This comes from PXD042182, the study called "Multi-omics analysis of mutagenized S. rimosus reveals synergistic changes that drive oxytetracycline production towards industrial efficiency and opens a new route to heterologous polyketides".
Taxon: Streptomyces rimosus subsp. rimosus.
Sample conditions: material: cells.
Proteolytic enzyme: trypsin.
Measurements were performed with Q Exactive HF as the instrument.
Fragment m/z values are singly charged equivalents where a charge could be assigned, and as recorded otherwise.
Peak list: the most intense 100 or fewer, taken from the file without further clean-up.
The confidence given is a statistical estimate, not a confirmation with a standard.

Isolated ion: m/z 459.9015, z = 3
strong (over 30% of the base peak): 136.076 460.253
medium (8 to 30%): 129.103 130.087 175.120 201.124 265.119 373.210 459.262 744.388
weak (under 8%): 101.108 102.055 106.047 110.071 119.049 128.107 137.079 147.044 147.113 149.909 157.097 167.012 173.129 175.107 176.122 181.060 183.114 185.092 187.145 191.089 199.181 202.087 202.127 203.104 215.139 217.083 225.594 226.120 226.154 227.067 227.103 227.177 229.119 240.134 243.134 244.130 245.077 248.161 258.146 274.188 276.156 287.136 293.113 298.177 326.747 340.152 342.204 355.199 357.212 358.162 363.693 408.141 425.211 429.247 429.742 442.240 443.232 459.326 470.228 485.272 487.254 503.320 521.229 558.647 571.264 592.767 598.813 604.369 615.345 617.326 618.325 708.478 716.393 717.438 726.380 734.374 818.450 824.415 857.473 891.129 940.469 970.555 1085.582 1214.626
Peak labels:
147.113	y1 +K
276.156	y2 +E
373.210	y3 +P
487.254	y4 +N
244.130	y4^2
615.345	y5 +K
744.388	y6 +E
857.473	y7 +L
970.555	y8 +L
1085.582	y9 +D
1214.626	y10 +E
293.113	b2 +YE
408.141	b3 +D
521.229	b4 +L
129.103	y1-H2O
130.087	y1-NH3
258.146	y2-H2O
355.199	y3-H2O
470.228	y4-NH3
726.380	y6-H2O
363.693	y6-H2O^2
598.813	y10-H2O^2
265.119	a2
199.181	int LL-CO
201.124	int DL-CO
215.139	int LE-CO
217.083	int ED-CO
227.067	int ED-H2O
227.103	int PE
227.177	int LL
229.119	int DL
243.134	int LE
245.077	int ED
340.152	int EDL-H2O
342.204	int DLL
358.162	int EDL
485.272	int LEKN
101.108	Imm-K
102.055	Imm-E
136.076	Imm-Y
137.079	Imm-Y isotope
202.127	int DL-CO isotope
Candidate: YEDLLEKNPEK
Probability correct: 99%
Chemical formula: C61H96N14O22; Calculated monoisotopic mass: 1376.6824 Da; Precursor mass error: +0.2 ppm; Matched intensity: 48%; Precursor neutral mass: 1376.683 Da; Residues the ladder does not order: none